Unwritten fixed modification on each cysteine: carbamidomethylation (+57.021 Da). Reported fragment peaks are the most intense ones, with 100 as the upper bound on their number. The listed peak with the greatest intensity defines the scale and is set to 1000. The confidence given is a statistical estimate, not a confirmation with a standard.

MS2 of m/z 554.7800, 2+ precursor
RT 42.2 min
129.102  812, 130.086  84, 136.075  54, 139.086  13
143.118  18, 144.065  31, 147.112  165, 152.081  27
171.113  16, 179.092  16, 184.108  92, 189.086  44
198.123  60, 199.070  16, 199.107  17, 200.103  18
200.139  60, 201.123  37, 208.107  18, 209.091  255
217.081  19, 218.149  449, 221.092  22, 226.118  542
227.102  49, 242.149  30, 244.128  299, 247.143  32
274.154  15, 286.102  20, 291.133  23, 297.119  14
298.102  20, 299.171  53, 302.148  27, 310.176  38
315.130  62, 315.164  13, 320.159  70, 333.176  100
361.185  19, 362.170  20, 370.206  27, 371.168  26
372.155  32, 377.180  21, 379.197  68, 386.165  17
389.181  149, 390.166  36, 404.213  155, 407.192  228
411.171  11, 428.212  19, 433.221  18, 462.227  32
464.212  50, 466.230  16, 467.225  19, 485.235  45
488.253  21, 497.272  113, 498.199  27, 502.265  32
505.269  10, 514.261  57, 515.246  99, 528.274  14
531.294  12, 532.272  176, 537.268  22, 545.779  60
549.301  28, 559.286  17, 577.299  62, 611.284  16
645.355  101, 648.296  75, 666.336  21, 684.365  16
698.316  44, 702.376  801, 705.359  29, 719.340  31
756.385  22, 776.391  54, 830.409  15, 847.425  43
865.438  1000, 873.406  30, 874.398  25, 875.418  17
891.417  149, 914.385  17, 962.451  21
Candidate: DKYGIQADAK (fairly high)
Mods: none | Theoretical neutral mass: 1107.5560 Da | Mass error: -9.5 ppm | Intensity explained: 81% | Bonds covered: 9 of 9 | Order taken from the database: none
Labelled peaks: 147.112 = y1+, 218.149 = y2+, 333.176 = y3+, 404.213 = y4+, 532.272 = y5+, 645.355 = y6+, 702.376 = y7+, 865.438 = y8+, 433.221 = y8++, 497.272 = y9++, 244.128 = b2+, 407.192 = b3+, 464.212 = b4+, 577.299 = b5+, 705.359 = b6+, 776.391 = b7+, 891.417 = b8+, 962.451 = b9+, 129.102 = y1-H2O+, 130.086 = y1-NH3+, 200.139 = y2-H2O+, 201.123 = y2-NH3+, 315.164 = y3-H2O+, 514.261 = y5-H2O+, 515.246 = y5-NH3+, 684.365 = y7-H2O+, 847.425 = y8-H2O+, 226.118 = b2-H2O+, 227.102 = b2-NH3+, 389.181 = b3-H2O+, 390.166 = b3-NH3+, 559.286 = b5-H2O+, 873.406 = b8-H2O+, 874.398 = b8-NH3+, 379.197 = a3+, 549.301 = a5+, 545.779 = p-H2O++, 143.118 = int(GI-CO), 171.113 = int(GI), 200.103 = int(QA), 221.092 = int(YG), 242.149 = int(IQ), 299.171 = int(GIQ), 315.130 = int(QAD), 370.206 = int(GIQA), 386.165 = int(QADA), 428.212 = int(IQAD), 136.075 = imm(Y)

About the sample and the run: This sample is of Homo sapiens origin. Note that fragmentation was by HCD.